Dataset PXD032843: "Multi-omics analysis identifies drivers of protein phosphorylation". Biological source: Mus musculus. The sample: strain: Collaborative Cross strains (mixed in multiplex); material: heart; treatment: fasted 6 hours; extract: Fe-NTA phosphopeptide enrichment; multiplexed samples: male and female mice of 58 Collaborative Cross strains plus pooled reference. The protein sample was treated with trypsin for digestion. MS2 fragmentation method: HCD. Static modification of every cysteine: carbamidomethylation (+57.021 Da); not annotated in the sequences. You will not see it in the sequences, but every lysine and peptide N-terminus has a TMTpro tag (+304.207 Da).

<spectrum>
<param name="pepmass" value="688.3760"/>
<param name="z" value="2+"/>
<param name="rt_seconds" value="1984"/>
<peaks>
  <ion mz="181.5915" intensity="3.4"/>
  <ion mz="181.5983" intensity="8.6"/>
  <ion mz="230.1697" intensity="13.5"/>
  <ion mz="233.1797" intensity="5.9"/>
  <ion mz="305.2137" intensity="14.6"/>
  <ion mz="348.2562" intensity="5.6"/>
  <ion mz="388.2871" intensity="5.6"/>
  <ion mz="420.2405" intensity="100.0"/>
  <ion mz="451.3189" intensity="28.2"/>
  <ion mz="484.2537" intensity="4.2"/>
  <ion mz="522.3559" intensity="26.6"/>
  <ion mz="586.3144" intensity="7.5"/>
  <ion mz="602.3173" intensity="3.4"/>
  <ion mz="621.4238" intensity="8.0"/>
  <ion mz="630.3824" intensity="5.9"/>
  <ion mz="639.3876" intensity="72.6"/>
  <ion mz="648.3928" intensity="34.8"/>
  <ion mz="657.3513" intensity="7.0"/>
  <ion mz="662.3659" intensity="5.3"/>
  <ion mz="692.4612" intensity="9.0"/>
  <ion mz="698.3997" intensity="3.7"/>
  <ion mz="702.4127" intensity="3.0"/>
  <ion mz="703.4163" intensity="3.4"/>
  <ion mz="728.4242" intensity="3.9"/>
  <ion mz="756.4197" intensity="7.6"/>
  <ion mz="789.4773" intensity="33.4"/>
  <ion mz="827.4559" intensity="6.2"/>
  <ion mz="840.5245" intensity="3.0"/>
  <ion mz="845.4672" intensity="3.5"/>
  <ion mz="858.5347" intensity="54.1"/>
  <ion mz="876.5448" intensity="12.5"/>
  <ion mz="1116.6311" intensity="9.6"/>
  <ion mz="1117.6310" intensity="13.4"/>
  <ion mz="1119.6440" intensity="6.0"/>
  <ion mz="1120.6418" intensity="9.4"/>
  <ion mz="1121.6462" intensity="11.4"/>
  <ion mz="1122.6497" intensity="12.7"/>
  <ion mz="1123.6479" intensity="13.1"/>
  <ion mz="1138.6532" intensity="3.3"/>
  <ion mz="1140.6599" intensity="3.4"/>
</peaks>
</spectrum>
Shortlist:
1. DPS[+79.9663]AVAK [0.99]
PTMs: phosphorylation on S3; Formula: C45[13C]14H101N10[15N]4O20P; Theoretical neutral mass: 1374.7405 Da; Error: -2.2 ppm; Share of listed intensity explained: 58%; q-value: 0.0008; Observed mass: 1374.737 Da
Peak assignments: {"y_1": 451.3189, "y_2": 522.3559, "y_3": 621.4238, "y_4": 692.4612, "b_1": 420.2405, "y_6-98": 858.5347, "b_3-98": 586.3144, "b_4-98": 657.3513, "b_5-98": 756.4197, "b_6-98": 827.4559, "p-98^2+": 639.3876, "intact tag": 305.2137}